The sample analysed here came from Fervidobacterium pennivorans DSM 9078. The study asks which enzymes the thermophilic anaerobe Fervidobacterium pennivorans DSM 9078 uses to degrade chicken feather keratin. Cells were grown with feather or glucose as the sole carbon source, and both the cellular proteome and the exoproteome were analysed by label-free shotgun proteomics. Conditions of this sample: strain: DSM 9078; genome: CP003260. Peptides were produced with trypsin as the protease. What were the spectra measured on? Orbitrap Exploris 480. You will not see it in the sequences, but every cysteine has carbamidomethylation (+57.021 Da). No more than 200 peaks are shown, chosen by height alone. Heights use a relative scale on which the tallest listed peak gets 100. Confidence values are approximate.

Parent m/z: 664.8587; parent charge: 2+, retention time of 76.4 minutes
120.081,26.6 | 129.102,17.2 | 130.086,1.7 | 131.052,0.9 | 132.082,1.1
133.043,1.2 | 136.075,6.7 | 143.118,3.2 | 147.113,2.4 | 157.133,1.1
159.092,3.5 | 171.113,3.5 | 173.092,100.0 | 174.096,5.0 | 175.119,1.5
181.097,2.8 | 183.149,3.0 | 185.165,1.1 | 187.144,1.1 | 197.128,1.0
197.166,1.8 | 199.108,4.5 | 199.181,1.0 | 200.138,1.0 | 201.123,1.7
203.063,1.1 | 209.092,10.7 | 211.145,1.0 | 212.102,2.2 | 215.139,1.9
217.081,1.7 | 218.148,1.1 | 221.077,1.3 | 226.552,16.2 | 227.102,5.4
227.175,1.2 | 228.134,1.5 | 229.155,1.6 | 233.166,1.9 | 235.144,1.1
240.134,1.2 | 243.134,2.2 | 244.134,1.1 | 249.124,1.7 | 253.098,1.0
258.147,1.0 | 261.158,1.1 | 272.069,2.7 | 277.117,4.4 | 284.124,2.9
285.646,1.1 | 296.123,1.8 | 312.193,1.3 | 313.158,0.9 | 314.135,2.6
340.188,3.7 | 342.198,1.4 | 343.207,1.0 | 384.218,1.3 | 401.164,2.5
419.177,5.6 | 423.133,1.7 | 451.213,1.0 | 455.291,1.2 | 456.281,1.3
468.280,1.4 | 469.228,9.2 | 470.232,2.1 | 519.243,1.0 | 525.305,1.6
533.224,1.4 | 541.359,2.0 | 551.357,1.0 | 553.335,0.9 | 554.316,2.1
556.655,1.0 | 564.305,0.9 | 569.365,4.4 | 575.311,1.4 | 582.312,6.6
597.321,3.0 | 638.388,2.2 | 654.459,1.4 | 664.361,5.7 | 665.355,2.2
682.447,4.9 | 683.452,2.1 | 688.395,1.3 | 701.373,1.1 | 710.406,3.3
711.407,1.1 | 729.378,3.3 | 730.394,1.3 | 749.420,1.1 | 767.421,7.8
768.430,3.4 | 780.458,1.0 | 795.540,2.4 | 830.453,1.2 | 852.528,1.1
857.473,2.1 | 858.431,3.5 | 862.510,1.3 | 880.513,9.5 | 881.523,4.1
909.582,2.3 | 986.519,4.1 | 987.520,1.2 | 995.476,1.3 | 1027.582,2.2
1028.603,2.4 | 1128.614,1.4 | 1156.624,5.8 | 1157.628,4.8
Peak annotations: [(173.092, "y2"), (120.081, "imm. F"), (209.092, "internal-PE-H2O"), (880.513, "b8"), (469.228, "internal-PEIE"), (582.312, "internal-PEIEI"), (1156.624, "b10"), (227.102, "internal-PE"), (174.096, "y2 isotope"), (1157.628, "b10 isotope"), (199.108, "internal-PE-CO"), (277.117, "internal-FE"), (881.523, "b8 isotope"), (340.188, "internal-PEI"), (171.113, "b2"), (729.378, "internal-PEIEIF"), (143.118, "a2"), (284.124, "y3-H2O"), (638.388, "b6"), (1027.582, "b9"), (243.134, "internal-EI"), (470.232, "internal-PEIE isotope"), (215.139, "internal-EI-CO"), (233.166, "internal-IF-CO"), (249.124, "internal-FE-CO"), (525.305, "b5"), (468.280, "internal-IKPE"), (384.218, "b7(2+)"), (862.510, "b8-H2O"), (749.420, "b7-H2O"), (261.158, "internal-IF"), (519.243, "internal-EIFE")]
Candidates:
#1 GIKPEIEIFEPG 99%
Modified residues: none | Chemical formula: C62H97N13O19 | Precursor mass error: +0.4 ppm | Cleavages seen: 7 of 11 | Protein: 3-keto-5-aminohexanoate cleavage protein (Ferpe_0539, H9UAY4) | Organism: Fervidobacterium pennivorans | Neutral mass: 1327.703 Da